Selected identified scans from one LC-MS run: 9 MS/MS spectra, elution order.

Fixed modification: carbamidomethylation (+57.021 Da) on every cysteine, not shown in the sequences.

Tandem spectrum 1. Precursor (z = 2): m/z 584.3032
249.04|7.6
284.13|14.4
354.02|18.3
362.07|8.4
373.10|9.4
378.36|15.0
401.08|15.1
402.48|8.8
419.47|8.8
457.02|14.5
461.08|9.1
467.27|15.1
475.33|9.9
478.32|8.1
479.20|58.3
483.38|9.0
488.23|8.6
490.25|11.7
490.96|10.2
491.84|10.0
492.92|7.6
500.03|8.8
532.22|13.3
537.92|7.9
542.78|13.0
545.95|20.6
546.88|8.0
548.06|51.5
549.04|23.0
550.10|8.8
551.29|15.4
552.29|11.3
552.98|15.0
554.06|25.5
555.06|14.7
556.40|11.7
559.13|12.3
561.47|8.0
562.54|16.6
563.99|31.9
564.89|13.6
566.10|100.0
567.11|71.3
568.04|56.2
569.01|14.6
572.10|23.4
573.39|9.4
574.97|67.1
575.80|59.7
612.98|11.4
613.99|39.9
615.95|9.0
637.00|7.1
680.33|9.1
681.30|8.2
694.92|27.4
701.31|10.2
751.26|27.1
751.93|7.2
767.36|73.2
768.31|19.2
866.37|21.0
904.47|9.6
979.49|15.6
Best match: STLVSNVYER
Assignment confidence: almost certain, 99%
Lower-ranked matches: none in contention
Matched peaks: 284.13 is b3-H2O, 373.10 is a4, 401.08 is b4, 467.27 is y3, 488.23 is b5, 490.25 is y8²⁺, 566.10 is y4, 574.97 is p-H2O²⁺, 680.33 is y5, 701.31 is b7, 767.36 is y6, 768.31 is y6 iso1, 866.37 is y7, 979.49 is y8

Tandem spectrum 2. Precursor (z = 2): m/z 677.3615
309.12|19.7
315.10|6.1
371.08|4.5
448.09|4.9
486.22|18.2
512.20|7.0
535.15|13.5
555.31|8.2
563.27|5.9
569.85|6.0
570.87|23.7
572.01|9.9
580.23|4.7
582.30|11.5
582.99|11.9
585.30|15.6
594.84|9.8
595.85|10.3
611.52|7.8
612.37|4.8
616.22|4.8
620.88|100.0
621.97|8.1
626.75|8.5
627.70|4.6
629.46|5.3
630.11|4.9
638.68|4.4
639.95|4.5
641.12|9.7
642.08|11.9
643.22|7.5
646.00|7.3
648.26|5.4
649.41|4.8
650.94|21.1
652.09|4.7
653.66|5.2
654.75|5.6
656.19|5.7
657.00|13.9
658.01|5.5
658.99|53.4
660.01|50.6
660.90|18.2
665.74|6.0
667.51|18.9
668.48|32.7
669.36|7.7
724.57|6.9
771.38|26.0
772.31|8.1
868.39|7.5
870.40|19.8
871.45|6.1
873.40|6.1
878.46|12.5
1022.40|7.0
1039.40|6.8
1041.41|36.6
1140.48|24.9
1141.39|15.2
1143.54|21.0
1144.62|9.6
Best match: IPSGEVWVGNPAK
Assignment confidence: almost certain, 99%
Lower-ranked matches: none in contention
Matched peaks: 315.10 is y3, 486.22 is y5, 555.31 is a6, 585.30 is y6, 620.88 is y12²⁺, 668.48 is p-H2O²⁺, 771.38 is y7, 772.31 is y7 iso1, 868.39 is b8, 870.40 is y8, 871.45 is y8 iso1, 1022.40 is b10-NH3, 1143.54 is y11, 1144.62 is y11 iso1

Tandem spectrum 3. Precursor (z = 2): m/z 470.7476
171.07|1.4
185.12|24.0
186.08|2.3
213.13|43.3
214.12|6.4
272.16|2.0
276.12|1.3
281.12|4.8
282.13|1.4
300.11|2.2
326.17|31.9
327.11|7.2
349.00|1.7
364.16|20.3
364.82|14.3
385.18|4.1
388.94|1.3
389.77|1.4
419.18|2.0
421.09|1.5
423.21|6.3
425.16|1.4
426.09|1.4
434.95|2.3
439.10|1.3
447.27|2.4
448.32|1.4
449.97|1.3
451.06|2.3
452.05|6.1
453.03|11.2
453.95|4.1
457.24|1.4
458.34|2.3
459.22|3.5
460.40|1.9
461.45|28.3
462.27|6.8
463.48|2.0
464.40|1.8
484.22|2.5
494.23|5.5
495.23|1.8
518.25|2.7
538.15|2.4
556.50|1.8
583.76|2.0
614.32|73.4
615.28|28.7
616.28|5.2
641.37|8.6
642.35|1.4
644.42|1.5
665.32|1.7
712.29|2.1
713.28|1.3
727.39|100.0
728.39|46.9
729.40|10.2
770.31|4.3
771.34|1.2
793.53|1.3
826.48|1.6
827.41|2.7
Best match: LGEFAFTR
Assignment confidence: highly likely, 90%
Lower-ranked matches: none in contention
Matched peaks: 272.16 is a3, 300.11 is b3, 419.18 is a4, 423.21 is y3, 447.27 is b4, 461.45 is p-H2O²⁺, 494.23 is y4, 495.23 is y4 iso1, 518.25 is b5, 641.37 is y5, 642.35 is y5 iso1, 770.31 is y6, 771.34 is y6 iso1, 827.41 is y7

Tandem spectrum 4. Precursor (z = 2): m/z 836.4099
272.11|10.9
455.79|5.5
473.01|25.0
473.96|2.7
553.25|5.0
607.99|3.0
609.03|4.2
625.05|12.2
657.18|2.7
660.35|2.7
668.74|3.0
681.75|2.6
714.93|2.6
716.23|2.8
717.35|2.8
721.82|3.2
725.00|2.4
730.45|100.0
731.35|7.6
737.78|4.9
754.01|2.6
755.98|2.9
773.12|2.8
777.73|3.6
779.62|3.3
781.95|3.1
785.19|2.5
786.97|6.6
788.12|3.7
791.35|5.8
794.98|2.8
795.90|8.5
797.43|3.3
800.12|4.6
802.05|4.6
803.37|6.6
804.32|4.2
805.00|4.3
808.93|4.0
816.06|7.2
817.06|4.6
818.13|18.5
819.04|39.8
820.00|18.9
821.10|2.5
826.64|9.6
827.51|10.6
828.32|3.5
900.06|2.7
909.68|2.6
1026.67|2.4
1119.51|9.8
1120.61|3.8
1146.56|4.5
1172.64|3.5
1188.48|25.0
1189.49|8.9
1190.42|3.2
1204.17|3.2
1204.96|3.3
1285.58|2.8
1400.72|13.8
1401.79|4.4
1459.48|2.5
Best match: VLPGDAPNPNYFDPR
Assignment confidence: almost certain, 98%
Lower-ranked matches: none in contention
Matched peaks: 272.11 is y2, 553.25 is b6, 681.75 is y12²⁺, 730.45 is y13²⁺, 786.97 is y14²⁺, 827.51 is p-H2O²⁺, 1119.51 is y9, 1172.64 is y10-H2O, 1285.58 is b12, 1400.72 is b13, 1401.79 is b13 iso1

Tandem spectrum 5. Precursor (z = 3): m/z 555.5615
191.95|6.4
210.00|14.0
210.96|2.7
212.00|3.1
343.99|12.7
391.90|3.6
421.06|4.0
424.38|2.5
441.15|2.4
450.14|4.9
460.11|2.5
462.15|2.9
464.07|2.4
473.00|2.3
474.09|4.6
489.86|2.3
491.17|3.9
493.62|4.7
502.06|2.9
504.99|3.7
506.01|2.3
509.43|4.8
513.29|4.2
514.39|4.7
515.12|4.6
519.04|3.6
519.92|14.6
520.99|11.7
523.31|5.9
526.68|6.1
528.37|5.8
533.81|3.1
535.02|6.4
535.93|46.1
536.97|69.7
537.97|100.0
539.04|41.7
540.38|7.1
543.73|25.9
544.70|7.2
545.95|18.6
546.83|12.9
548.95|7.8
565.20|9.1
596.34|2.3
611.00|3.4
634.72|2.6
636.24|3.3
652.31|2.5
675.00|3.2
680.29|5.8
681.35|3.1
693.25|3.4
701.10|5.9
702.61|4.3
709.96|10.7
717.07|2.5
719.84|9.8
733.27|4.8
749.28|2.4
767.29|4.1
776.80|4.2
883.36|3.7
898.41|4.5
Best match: DMGYNVSMMADSTSR
Assignment confidence: highly likely, 90%
Lower-ranked matches: none in contention
Matched peaks: 565.20 is y5, 636.24 is y6, 680.29 is b6, 709.96 is y13²⁺

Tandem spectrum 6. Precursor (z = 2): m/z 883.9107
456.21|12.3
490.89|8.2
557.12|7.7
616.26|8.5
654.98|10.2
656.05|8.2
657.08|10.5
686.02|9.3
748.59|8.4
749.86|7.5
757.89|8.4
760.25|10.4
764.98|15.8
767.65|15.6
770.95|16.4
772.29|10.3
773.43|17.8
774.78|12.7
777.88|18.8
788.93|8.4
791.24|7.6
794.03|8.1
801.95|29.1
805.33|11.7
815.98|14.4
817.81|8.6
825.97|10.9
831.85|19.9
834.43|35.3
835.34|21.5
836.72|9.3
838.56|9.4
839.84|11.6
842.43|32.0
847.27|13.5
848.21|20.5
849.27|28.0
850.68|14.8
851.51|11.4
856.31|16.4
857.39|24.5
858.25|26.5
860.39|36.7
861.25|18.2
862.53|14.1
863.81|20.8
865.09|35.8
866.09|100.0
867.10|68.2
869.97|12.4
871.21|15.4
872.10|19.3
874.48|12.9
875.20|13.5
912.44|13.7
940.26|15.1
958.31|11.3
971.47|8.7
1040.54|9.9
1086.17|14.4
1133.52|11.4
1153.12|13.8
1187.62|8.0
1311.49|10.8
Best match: EFLDECLSSDDPLVK
Assignment confidence: highly likely, 90%
Lower-ranked matches: none in contention
Matched peaks: 456.21 is y4, 616.26 is b5-H2O, 773.43 is y7, 860.39 is y8, 861.25 is y8 iso1, 875.20 is p-H2O²⁺, 1133.52 is y10, 1311.49 is b11

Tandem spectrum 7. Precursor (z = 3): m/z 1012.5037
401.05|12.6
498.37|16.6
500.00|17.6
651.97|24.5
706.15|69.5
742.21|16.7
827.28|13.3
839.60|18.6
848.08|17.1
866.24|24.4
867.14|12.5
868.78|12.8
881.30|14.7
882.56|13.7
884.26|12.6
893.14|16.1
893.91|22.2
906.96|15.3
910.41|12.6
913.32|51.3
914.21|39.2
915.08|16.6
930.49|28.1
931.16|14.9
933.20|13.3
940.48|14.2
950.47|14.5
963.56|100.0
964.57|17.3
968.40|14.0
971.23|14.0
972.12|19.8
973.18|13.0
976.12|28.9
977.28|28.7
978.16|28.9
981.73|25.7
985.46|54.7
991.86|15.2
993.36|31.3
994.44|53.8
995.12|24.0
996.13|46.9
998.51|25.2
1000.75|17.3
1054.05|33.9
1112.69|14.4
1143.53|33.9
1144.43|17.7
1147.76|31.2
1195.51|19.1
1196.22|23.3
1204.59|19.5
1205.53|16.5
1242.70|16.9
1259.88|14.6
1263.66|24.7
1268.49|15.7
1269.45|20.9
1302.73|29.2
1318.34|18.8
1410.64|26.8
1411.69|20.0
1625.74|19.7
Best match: [+42.0106]-ATADVQNPTAALTEEAPAVETPVAAEEVAK
Assignment confidence: highly likely, 90%
Lower-ranked matches: none in contention
Matched peaks: 401.05 is b4, 500.00 is b5, 706.15 is y14²⁺, 742.21 is b7, 913.32 is y9, 940.48 is b9, 993.36 is b10-H2O, 994.44 is b10-NH3, 1143.53 is y11, 1144.43 is y11 iso1, 1147.76 is y23²⁺, 1195.51 is b12 or b24²⁺, 1204.59 is y24²⁺, 1242.70 is y12, 1268.49 is y25²⁺ or a13, 1318.34 is y26²⁺, 1410.64 is y14, 1411.69 is y14 iso1, 1625.74 is b16

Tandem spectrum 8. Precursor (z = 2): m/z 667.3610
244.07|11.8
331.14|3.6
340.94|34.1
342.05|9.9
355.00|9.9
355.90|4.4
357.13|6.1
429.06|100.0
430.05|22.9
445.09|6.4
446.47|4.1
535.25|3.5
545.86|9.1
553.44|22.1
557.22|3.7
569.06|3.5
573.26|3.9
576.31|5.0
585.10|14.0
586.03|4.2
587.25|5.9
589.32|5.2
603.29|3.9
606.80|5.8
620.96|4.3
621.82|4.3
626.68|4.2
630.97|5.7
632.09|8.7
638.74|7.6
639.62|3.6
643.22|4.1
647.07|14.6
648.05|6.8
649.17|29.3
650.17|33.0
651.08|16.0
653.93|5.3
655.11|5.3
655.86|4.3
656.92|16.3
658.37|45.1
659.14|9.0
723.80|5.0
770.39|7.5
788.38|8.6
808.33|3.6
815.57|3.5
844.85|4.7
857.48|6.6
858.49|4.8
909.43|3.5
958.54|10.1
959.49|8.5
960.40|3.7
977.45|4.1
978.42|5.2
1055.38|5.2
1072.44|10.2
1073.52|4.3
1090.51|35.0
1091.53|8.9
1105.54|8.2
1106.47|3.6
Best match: DIFTSINWIPK
Assignment confidence: almost certain, 99%
Lower-ranked matches: none in contention
Matched peaks: 244.07 is y2, 357.13 is y3, 429.06 is y7²⁺, 553.44 is y9²⁺, 658.37 is p-H2O²⁺, 770.39 is y6, 857.48 is y7, 958.54 is y8, 977.45 is b8, 1072.44 is b9-H2O, 1090.51 is b9, 1091.53 is b9 iso1, 1105.54 is y9, 1106.47 is y9 iso1

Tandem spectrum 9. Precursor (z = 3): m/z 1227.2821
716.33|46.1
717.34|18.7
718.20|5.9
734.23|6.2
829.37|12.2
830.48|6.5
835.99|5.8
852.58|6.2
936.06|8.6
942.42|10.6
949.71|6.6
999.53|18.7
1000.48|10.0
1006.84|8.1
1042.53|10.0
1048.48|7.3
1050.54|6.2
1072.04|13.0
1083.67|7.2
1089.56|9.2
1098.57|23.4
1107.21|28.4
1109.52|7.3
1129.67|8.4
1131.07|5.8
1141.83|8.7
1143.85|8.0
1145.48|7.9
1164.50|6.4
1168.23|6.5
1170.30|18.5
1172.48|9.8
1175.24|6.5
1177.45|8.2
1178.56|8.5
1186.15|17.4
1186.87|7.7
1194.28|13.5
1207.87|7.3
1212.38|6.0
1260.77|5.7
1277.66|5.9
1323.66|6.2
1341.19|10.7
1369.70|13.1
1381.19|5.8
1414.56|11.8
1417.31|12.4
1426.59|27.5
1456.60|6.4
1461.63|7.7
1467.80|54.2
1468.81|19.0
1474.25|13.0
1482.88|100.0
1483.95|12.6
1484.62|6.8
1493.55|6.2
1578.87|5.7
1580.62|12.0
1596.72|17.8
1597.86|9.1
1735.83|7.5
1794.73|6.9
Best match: IVGLHQNTATESTDITDTWEPLEEGLLPLETTR
Assignment confidence: highly likely, 90%
Lower-ranked matches: none in contention
Matched peaks: 716.33 is y6, 717.34 is y6 iso1, 829.37 is y7, 830.48 is y7 iso1, 942.42 is y8 or y16²⁺, 949.71 is b18²⁺, 999.53 is y9, 1000.48 is y9 iso1, 1042.53 is b19²⁺, 1050.54 is y18²⁺, 1107.21 is y19²⁺ or b20²⁺, 1341.19 is b24²⁺, 1369.70 is b25²⁺, 1417.31 is b26-H2O²⁺, 1426.59 is b26²⁺, 1467.80 is y13, 1468.81 is y13 iso1, 1482.88 is b27²⁺, 1580.62 is b15 or y28²⁺, 1596.72 is y14, 1597.86 is y14 iso1

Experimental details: For digestion, trypsin was used. Fragmentation mode: CID. MS2 resolution: low (0.5 m/z tolerance).